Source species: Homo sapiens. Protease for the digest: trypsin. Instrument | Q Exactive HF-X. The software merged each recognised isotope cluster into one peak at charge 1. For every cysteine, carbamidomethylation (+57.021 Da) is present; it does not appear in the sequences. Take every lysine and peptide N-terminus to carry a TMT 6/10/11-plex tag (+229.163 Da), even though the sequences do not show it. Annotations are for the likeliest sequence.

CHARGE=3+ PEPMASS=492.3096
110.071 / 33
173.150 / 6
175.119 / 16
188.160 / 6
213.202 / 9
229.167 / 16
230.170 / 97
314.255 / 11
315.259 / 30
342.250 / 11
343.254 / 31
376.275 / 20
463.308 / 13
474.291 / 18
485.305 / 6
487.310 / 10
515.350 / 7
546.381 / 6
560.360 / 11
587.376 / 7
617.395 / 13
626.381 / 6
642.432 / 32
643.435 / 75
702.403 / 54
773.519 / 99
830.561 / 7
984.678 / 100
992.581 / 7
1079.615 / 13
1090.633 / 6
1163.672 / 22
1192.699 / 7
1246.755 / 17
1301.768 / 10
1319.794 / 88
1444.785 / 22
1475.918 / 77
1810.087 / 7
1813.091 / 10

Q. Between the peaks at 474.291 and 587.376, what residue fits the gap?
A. Gap of 113.085 observed, consistent with residue mass 113.084 for leucine or isoleucine (L/I).

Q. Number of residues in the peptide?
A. Number of residues: 8.

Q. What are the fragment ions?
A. 175.12 y(1) +R; 773.52 y(4) +IQK; 474.29 b(2) +PF; 587.38 b(3) +L; 702.40 b(4) +D; 515.35 y(2)-NH3; 230.17 whole tag

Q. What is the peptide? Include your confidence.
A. {"PFLDIQKR": "98%"}

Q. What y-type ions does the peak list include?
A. y1 and y4.

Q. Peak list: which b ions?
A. b2, b3 and b4.